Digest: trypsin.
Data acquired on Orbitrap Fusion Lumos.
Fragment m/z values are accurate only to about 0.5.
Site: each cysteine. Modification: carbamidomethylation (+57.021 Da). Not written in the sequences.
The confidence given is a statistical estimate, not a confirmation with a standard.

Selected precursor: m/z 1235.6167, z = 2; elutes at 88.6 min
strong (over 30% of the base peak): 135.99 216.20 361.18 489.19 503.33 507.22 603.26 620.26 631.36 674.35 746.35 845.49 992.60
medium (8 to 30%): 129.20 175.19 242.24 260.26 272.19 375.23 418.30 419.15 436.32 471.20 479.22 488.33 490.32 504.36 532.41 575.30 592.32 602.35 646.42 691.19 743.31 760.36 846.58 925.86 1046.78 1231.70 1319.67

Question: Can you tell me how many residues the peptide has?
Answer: It has 22 residues.

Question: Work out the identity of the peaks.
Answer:
260.26  y2
503.33  y4
631.36  y5
746.35  y6
845.49  y7
992.60  y8
1319.67  y11
925.86  y16 2+
1046.78  y19 2+
216.20  b2
436.32  b4
507.22  b5
620.26  b6
129.20  y1-H2O
242.24  y2-H2O
1231.70  y10-NH3
361.18  b3-H2O
418.30  b4-H2O
419.15  b4-NH3
489.19  b5-H2O
602.35  b6-H2O
603.26  b6-NH3
674.35  b7-NH3
760.36  b8-H2O
479.22  a5
592.32  a6
135.99  imm. Y
504.36  y4 iso1

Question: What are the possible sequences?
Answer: {"NTYGALASMELAQQFVDKNELK": "secure, 99%"}

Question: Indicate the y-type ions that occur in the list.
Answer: y2, y4, y5, y6, y7, y8, y11, y16 and y19.

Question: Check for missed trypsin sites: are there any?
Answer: 1 altogether: after K18.

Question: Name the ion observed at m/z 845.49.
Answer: That peak, m/z 845.49, is y7: the last 7 residues (VDKNELK), charge 1+.

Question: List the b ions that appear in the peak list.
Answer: b2, b4, b5 and b6.